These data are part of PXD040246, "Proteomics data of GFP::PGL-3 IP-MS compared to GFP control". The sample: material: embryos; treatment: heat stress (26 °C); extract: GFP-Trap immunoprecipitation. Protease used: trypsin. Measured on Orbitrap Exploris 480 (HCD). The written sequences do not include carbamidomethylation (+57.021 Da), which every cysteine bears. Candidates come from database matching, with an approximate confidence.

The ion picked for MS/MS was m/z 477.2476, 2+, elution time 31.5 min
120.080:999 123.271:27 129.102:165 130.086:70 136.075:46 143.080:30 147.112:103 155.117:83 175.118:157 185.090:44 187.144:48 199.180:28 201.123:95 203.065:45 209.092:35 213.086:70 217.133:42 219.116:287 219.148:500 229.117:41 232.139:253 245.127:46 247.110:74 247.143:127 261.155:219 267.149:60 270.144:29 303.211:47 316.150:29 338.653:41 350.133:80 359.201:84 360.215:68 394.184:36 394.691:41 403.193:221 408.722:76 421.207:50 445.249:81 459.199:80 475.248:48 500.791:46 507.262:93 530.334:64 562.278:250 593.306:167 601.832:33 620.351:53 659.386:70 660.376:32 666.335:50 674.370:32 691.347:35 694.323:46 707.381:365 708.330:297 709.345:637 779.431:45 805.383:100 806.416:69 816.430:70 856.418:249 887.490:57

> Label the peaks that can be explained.
120.08: imm F, 707.38: y6+, 219.12: a2+, 232.14: y2+, 175.12: y1+, 507.26: y4+, 445.25: precursor-CH4SO++, 247.11: b2+, 620.35: y5+, 270.14: b3-CH4SO+

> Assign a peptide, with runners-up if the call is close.
M(ox)VSLFQGR
Certainty: secure